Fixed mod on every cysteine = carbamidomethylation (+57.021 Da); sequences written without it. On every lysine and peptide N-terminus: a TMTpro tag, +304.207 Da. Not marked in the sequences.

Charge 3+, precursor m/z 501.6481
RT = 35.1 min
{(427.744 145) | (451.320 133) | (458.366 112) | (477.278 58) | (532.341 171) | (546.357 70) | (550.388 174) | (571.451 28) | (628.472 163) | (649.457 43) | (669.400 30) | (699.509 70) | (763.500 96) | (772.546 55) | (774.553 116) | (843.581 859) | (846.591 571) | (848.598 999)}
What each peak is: y2 550.388, b2 532.341, b5++ 427.744, y1 451.320, y4 763.500, b6++ 477.278, y3 649.457, b3 669.400
Candidate: LNHANVVK, almost certain
Modified residues: only the fixed ones
Molecular formula: C55[13C]14H117N15[15N]4O17
Theoretical neutral mass: 1501.9226 Da
Explained intensity: 22%
Backbone bonds with an ion: 6 of 7
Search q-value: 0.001
Neutral mass: 1501.922 Da
Residues the ladder does not order: L1-N2

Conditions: Sample species: Homo sapiens. Recorded for this sample: run type: fraction series; extract: whole proteome (no phospho-enrichment); tmt channels: vehicle (DMSO) or ALK inhibitor (AL1), monoculture or coculture with fibroblasts, 4 replicates each; fraction: 20. For digestion, trypsin was used. Mass spectrometer used: Q Exactive.